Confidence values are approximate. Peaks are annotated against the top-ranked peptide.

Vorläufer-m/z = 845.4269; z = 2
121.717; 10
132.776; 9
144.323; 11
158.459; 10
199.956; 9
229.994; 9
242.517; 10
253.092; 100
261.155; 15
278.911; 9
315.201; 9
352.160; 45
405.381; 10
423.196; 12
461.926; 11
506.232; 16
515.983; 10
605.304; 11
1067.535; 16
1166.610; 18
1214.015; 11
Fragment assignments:
* 261.155 = y2
* 1067.535 = y9
* 1166.610 = y10
* 253.092 = b2
* 352.160 = b3
* 423.196 = b4
* 506.232 = b5-H2O
* 605.304 = b6-H2O
Sequence: DHVATVVSTLNYENK (fairly confident)
Chemical formula: C73H116N20O26
Monoisotopic mass: 1688.8370 Da
Share of listed intensity explained: 65%
Precursor neutral mass: 1688.839 Da
Residues the ladder does not order: D1-H2, V7-E13, N14-K15

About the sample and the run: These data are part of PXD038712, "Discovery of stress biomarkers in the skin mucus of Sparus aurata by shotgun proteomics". Sample from Sparus aurata. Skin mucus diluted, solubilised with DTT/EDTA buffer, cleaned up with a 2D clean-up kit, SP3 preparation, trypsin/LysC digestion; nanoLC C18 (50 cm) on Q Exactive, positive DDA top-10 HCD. The sample: material: skin mucus; treatment: hypoxia. Enzyme: trypsin. The peptides were measured on Q Exactive.